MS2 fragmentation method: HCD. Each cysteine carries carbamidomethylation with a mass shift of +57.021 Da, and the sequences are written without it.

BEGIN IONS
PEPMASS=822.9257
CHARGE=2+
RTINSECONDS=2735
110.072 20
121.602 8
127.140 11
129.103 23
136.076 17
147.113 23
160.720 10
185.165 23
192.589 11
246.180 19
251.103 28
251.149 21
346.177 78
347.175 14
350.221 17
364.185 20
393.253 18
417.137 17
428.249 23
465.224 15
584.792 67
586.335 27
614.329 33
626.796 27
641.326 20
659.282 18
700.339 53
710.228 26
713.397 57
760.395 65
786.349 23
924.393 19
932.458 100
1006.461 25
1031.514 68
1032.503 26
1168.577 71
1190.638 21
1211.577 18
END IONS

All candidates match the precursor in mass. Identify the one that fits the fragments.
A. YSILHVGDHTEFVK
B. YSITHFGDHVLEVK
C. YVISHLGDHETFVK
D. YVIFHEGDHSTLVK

Chosen: A (YSILHVGDHTEFVK).

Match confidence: 0.99
Assigned peaks:
m/z 110.072: imm. H
m/z 129.103: y1-H2O
m/z 136.076: imm. Y
m/z 147.113: y1
m/z 246.180: y2
m/z 251.103: b2
m/z 251.149: internal-LH
m/z 346.177: b3-H2O
m/z 350.221: internal-LHV
m/z 364.185: b3
m/z 393.253: y3
m/z 584.792: y10++
m/z 586.335: a5
m/z 614.329: b5
m/z 626.796: b11++
m/z 641.326: y11++
m/z 700.339: b12++
m/z 713.397: b6
m/z 760.395: y6
m/z 932.458: y8
m/z 1031.514: y9
m/z 1168.577: y10